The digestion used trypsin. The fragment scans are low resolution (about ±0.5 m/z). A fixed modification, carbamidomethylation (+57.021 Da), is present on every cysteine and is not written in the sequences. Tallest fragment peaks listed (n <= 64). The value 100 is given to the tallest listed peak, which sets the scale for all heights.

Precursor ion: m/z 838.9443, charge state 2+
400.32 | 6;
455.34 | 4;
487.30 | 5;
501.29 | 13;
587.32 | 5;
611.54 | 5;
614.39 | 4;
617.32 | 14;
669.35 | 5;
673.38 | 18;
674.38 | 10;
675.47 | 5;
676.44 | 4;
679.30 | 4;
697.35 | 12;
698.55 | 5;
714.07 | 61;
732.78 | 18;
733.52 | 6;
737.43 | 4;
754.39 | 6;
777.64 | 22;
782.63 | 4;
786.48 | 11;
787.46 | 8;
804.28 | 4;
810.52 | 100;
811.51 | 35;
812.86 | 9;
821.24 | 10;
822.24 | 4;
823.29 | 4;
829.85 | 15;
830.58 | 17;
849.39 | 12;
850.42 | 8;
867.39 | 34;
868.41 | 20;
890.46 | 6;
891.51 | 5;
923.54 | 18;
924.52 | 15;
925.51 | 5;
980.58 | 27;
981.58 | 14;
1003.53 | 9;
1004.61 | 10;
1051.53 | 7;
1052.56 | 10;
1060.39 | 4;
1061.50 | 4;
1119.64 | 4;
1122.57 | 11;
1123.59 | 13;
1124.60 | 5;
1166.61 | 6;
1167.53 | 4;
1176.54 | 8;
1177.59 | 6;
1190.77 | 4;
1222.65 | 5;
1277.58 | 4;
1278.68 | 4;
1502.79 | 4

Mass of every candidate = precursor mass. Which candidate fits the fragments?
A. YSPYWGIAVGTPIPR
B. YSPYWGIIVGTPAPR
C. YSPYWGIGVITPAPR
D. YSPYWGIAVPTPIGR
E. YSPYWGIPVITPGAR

E, which is YSPYWGIPVITPGAR. The matched b and y ions number 9 for A, 9 for B, 10 for C, 9 for D and 14 for E.

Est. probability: 99%
Fragment ions: y(4) at 400.32; y(5) at 501.29; y(6) at 614.39; a(5) at 669.35; b(5)-18 at 679.30; b(5) at 697.35; b(5) isotope at 698.55; y(13)^2+ at 714.07; b(6) at 754.39; y(8) at 810.52; y(8) isotope at 811.51; p-18^2+ at 829.85; b(7)-18 at 849.39; b(7) at 867.39; b(7) isotope at 868.41; y(9) at 923.54; y(10) at 980.58; y(10) isotope at 981.58; y(11) at 1166.61; y(11) isotope at 1167.53; b(10) at 1176.54; b(10) isotope at 1177.59; b(11) at 1277.58; b(11) isotope at 1278.68; b(14) at 1502.79